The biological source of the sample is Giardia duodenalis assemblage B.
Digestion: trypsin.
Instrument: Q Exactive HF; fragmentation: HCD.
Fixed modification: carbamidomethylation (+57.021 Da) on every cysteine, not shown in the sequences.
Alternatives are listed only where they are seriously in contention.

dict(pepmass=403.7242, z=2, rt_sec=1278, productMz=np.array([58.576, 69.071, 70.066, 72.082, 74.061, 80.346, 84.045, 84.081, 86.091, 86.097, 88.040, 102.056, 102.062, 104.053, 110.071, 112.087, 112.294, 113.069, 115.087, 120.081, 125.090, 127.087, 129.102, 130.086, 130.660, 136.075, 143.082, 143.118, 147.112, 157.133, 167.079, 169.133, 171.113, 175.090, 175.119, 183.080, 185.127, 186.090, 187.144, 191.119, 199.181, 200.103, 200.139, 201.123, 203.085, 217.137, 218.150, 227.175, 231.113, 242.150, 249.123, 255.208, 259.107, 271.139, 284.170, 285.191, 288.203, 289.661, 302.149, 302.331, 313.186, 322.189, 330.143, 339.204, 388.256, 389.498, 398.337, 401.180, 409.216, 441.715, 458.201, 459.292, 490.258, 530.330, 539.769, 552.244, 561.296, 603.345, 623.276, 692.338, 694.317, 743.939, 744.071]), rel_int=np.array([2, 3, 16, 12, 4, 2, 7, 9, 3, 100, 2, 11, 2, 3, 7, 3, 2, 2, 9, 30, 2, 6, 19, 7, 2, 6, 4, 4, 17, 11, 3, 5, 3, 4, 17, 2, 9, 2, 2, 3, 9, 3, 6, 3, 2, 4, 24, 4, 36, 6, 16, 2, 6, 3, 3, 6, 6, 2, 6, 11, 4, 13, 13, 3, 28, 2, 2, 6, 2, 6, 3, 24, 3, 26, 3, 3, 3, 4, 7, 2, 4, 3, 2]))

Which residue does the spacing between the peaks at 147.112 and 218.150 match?
The gap is 71.038, which matches alanine (A), residue mass 71.037.

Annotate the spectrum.
ion	m/z
E-H2O immonium	84.05
K-NH3 immonium	84.08
L/I immonium	86.10
a1+	102.06
int AA-CO	115.09
F immonium	120.08
y1-H2O+	129.10
y1-NH3+	130.09
int AA	143.08
int GI-CO	143.12
y1+	147.11
int IA-CO	157.13
int GI	171.11
int IA	185.13
int AAG	200.10
y2-H2O+	200.14
y2-NH3+	201.12
y2+	218.15
int AGI	242.15
a2+	249.12
b2-H2O+	259.11
int AAGI	313.19
b3-H2O+	330.14
y7++	339.20
y4+	388.26
b4-H2O+	401.18
b5-H2O+	458.20
y5+	459.29
y6+	530.33

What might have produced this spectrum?
EFAAGIAK [almost certain]

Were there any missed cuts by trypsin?
Missed cleavages: none.

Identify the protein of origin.
Methionyl-tRNA synthetase (QR46_4404, A0A132NNG2), residues 110 to 117.

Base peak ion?
That peak, m/z 86.097, is L/I immonium: the immonium ion of leucine or isoleucine.

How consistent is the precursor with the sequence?
The error is +0.5 ppm, given a calculated m/z of 403.7240.